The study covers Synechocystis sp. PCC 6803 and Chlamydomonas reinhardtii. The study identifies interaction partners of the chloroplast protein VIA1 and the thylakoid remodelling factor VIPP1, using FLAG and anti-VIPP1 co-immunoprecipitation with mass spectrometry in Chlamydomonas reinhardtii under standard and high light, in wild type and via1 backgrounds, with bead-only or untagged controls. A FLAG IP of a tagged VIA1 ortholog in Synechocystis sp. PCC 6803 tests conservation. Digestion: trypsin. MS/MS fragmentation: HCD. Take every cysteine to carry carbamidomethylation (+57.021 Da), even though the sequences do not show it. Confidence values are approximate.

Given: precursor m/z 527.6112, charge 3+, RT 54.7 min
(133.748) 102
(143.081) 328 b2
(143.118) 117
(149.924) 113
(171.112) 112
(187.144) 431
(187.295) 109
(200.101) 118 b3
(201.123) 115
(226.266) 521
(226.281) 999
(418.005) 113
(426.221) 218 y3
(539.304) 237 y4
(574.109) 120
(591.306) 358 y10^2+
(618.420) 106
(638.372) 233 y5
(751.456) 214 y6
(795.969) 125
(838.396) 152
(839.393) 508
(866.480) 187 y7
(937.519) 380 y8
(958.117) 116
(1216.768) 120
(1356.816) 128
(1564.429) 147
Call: AAGISPM[Oxidation]ADIVINHR
Reliability: near certain
Formula: C67H113N21O21S
Calculated monoisotopic mass: 1579.8141 Da
Error: -1.4 ppm
Explained intensity: 35%
Backbone bonds with an ion: 9 of 14
Protein: Alpha-amylase (CHLRE_08g384750v5, A0A2K3DIB0)
Taxon: Chlamydomonas reinhardtii
Order taken from the database: I4-S5, P6-M7, N13-R15